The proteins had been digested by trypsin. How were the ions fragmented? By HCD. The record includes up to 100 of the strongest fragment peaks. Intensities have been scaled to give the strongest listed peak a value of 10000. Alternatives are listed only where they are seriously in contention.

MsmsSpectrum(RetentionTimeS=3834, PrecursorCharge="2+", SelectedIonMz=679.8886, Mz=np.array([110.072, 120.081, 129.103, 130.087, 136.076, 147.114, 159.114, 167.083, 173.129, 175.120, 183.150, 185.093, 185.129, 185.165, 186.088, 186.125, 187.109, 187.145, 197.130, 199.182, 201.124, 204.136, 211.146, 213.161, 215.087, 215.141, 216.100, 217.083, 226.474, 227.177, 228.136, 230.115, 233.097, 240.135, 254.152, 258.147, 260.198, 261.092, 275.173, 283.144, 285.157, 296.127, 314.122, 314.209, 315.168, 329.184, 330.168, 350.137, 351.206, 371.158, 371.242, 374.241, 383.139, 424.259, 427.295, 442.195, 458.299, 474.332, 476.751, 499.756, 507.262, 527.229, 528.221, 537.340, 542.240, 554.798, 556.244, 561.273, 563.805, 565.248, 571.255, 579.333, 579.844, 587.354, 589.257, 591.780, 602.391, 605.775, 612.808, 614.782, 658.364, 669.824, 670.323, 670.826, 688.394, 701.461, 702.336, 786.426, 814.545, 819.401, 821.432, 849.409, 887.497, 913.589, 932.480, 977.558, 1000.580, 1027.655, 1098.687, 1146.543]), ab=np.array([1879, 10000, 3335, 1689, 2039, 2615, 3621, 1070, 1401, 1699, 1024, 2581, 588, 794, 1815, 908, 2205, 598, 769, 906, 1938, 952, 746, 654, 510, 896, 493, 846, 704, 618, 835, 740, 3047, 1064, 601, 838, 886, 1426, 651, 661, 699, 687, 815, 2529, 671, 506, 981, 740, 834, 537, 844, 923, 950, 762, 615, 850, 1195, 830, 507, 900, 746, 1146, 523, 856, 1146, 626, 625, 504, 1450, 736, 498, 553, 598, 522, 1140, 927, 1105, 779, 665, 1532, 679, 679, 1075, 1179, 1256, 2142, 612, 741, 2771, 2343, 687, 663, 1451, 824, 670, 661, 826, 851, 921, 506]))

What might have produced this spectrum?
EMANVLVQTILK (prob. 99%)

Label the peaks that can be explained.
y1-H2O 129.103; y1-NH3 130.087; y1 147.114; a2 233.097; y2 260.198; b2 261.092; b3-H2O 314.122; y4 474.332; b5-H2O 527.229; b5-NH3 528.221; y5 602.391; y6 701.461; y7 814.545; y9 1027.655; y10 1098.687